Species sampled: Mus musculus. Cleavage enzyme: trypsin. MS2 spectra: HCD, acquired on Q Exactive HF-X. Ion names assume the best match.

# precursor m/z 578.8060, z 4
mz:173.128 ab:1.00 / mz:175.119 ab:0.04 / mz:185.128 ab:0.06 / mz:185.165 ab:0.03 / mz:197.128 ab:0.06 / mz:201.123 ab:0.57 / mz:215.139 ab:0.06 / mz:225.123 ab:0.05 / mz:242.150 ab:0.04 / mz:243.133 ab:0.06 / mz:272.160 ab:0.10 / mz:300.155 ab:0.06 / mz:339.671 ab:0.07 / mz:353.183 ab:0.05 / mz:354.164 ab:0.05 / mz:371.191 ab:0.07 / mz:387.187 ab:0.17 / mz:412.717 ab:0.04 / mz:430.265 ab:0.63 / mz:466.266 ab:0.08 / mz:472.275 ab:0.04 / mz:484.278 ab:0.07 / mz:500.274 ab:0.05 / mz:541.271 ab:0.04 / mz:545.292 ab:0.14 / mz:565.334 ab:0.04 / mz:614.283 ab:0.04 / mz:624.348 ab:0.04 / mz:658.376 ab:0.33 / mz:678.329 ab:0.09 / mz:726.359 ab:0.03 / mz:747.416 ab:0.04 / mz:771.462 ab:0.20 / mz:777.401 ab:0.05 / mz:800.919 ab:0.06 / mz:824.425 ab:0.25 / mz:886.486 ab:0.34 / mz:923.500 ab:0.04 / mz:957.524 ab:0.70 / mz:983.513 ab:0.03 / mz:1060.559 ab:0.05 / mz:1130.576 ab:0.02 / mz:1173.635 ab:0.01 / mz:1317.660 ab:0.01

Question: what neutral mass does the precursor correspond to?
2311.195 Da; that is (m/z − 1.00728) times 4.

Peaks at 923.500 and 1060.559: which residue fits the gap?
Measured gap 137.059 versus residue mass 137.059: a match to histidine (H).

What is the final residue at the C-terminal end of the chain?
Lysine, K.

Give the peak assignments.
m/z 225.123: b2-NH3
m/z 242.150: b2
m/z 243.133: y6+++
m/z 353.183: b3-H2O
m/z 354.164: b3-NH3
m/z 371.191: b3
m/z 412.717: y7++
m/z 466.266: b4-H2O
m/z 484.278: b4
m/z 565.334: b5-H2O
m/z 614.283: y5
m/z 800.919: y14++
m/z 824.425: y7
m/z 923.500: y8
m/z 1060.559: y9
m/z 1173.635: y10

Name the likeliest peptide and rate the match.
QLELVEPSGWIHVPLTDNHK
Confidence: high
Likely also present: SLADILDPSVK, charge 2, m/z 579.32; its peaks: b2 201.123, b3 272.160, b4 387.187, y4 430.265, b5 500.274, y5 545.292, y6 658.376, y7 771.462, y8 886.486, y9 957.524